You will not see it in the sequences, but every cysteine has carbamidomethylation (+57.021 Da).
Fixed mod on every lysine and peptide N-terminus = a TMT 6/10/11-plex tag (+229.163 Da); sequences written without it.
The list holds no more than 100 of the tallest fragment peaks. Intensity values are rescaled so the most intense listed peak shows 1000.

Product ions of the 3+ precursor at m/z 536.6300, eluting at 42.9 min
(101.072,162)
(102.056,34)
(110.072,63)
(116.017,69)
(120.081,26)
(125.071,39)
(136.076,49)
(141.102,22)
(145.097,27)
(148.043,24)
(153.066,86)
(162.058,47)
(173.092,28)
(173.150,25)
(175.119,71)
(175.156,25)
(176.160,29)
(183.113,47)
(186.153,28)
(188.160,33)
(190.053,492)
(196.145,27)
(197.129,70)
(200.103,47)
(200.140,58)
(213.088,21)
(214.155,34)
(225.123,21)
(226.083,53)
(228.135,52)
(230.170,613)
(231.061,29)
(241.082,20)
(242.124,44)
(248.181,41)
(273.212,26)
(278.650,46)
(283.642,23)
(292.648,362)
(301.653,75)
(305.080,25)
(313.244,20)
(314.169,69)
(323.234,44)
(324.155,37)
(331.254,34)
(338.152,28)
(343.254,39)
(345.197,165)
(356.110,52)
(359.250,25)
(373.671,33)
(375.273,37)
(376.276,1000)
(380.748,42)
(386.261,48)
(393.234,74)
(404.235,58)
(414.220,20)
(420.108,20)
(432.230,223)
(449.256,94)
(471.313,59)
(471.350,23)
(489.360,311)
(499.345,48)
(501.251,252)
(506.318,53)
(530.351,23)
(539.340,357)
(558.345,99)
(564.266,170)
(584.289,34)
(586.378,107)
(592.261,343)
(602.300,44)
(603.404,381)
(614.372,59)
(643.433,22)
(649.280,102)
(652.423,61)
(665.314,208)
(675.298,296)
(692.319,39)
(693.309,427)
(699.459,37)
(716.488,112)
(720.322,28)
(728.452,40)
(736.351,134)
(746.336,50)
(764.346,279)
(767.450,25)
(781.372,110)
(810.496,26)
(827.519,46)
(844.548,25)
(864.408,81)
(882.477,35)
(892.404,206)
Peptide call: DSCTAQLNIK (fairly high)
Modifications: only the fixed ones | Formula: C62[13C]8H120N16[15N]2O22S | Precursor mass error: -4.5 ppm | Bond coverage: 9 of 9 | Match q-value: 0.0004 | Source protein: Titin (Ttn, A2ASS6) | Organism: Mus musculus | Precursor neutral mass: 1606.868 Da
Labelled peaks: {"376.276": "y1", "489.360": "y2", "603.404": "y3", "716.488": "y4", "844.548": "y5", "345.197": "b1", "432.230": "b2", "592.261": "b3", "693.309": "b4", "764.346": "b5", "892.404": "b6", "359.250": "y1-NH3", "471.350": "y2-H2O", "586.378": "y3-NH3", "699.459": "y4-NH3", "827.519": "y5-NH3", "414.220": "b2-H2O", "675.298": "b4-H2O", "746.336": "b5-H2O", "404.235": "a2", "564.266": "a3", "665.314": "a4", "736.351": "a5", "864.408": "a6", "145.097": "internal TA-CO", "173.092": "internal TA", "200.103": "internal AQ", "200.140": "internal LN-CO", "228.135": "internal LN", "101.072": "immonium Q", "230.170": "cleaved tag"}

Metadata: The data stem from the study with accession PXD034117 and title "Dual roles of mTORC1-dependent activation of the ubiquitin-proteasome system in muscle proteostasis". Derived from Mus musculus. Recorded for this sample: material: skeletal muscle. Digested with trypsin. What were the spectra measured on? Q Exactive HF.